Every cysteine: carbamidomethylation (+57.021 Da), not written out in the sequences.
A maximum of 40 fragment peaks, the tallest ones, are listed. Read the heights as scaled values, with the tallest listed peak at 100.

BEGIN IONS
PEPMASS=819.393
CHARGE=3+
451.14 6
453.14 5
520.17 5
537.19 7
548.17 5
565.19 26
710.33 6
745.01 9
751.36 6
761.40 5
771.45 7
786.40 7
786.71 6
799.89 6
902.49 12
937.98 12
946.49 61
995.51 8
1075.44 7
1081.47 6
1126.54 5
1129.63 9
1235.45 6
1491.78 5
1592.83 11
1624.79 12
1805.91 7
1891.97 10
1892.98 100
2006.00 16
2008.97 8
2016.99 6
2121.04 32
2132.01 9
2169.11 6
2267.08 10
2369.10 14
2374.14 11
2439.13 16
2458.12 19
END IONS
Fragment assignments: 771.45 [y6], 902.49 [y7], 1129.63 [y9], 1491.78 [y12], 1592.83 [y13], 1891.97 [y16], 946.49 [y16^2], 2006.00 [y17], 2121.04 [y18], 2369.10 [y20], 451.14 [b4], 565.19 [b5], 937.98 [y16-NH3^2], 548.17 [b5-NH3], 1075.44 [b10-H2O]
Shortlist:
- STM[Oxidation]DNPTTTQYANLMHNFILK, probability 90%
Theoretical neutral mass: 2455.1512 Da; Backbone bonds with an ion: 9 of 20; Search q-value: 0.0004; Observed mass: 2455.157 Da; Order not shown by the fragments: T2-M3, P6-T8, Q10-A12, N13-L14, H16-K21

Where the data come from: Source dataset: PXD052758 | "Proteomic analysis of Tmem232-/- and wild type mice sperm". Sampled organism(s): Mus musculus. Sample details: material: sperm from caudal epididymis; time: 8 weeks old; multiplexed genotypes: Tmem232 knockout and wild type. Proteolysis: trypsin. For these measurements the instrument was timsTOF Pro. Fragments with a clear isotope pattern were recalculated as singly charged ions.